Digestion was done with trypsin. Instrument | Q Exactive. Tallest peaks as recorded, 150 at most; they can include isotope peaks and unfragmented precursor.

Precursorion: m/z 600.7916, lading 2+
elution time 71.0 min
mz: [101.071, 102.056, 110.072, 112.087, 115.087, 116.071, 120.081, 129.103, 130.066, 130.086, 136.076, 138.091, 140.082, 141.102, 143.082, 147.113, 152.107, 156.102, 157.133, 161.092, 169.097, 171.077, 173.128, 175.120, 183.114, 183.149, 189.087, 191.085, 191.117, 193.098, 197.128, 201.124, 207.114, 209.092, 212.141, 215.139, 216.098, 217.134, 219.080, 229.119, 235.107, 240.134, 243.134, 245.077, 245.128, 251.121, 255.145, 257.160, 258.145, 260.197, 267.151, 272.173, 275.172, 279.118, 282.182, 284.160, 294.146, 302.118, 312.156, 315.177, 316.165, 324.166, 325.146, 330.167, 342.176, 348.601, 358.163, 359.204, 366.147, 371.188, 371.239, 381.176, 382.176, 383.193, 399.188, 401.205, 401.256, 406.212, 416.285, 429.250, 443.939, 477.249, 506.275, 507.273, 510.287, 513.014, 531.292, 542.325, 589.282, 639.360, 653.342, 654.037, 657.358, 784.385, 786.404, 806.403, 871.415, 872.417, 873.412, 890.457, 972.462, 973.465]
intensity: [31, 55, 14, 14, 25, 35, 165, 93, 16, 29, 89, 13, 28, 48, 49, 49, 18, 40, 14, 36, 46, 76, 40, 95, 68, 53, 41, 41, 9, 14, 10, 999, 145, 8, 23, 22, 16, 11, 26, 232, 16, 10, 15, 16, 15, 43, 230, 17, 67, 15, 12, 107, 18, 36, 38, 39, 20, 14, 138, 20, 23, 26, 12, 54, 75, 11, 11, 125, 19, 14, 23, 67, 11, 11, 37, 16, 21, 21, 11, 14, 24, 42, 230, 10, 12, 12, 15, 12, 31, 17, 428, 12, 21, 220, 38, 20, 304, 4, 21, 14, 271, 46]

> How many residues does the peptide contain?
Length: 10 residues.

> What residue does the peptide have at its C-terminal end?
Arginine, written R.

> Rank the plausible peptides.
DLTSMFFSPR
Probability: 99%

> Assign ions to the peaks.
imm(R-NH3) (112.087) | imm(F) (120.081) | internal TS-CO (161.092) | internal TS-H2O (171.077) | y1 (175.120) | internal TS (189.087) | internal SM-CO (191.085) | internal LT-H2O (197.128) | a2 (201.124) | internal FS-CO (207.114) | internal LT (215.139) | internal SM (219.080) | b2 (229.119) | internal FS (235.107) | internal MF-CO (251.121) | y2-NH3 (255.145) | y2 (272.173) | internal MF (279.118) | b3-H2O (312.156) | b3 (330.167) | y3-NH3 (342.176) | y3 (359.204) | internal SMF (366.147) | internal FFS (382.176) | b4-H2O (399.188) | y4 (506.275) | y4 iso1 (507.273) | y5 (653.342) | y6 (784.385) | y7 (871.415) | y7 iso1 (872.417) | y8 (972.462) | y8 iso1 (973.465)
Probable second peptide in the scan: FPAILDEPIESIAMQK, 3+, precursor 601.32. Ions: y1 (147.113) | b2 (245.128) | y2 (275.172) | b3 (316.165) | y3 (406.212) | b4 (429.250) | y4 (477.249) | b6 (657.358) | b7 (786.404)